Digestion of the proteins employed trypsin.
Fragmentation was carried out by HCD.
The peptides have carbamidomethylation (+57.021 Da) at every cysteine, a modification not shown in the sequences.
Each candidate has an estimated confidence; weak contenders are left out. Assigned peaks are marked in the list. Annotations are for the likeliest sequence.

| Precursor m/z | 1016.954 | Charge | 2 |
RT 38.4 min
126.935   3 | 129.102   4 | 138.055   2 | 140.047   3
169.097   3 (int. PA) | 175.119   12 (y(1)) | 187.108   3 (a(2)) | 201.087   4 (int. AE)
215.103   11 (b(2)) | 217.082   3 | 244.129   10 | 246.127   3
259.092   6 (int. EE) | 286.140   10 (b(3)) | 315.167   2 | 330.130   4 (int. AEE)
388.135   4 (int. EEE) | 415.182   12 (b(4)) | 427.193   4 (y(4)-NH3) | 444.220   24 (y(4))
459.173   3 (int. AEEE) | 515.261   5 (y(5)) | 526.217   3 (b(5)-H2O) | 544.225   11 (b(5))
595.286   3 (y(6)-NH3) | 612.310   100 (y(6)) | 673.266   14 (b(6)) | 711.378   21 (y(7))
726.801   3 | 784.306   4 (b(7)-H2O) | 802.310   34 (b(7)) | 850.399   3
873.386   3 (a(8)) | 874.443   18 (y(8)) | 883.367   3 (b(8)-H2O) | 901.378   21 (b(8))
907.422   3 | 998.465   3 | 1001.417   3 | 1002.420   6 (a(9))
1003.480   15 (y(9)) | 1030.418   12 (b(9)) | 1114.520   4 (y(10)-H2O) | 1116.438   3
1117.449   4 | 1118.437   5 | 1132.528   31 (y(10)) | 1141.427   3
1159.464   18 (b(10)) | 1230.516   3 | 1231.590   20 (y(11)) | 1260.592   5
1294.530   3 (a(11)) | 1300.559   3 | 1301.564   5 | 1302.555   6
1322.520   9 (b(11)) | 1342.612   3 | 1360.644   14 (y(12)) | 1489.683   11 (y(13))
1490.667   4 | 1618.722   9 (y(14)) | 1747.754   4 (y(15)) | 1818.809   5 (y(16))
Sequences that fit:
1) AE(me)AEEEEVEEYVPAPGDR 90%
Modified residues: methylation on E2 | Formula: C86H129N21O36 | Theoretical neutral mass: 2031.8909 Da | Explained intensity: 85% | Bonds covered: 14 of 17 | Measured neutral mass: 2031.893 Da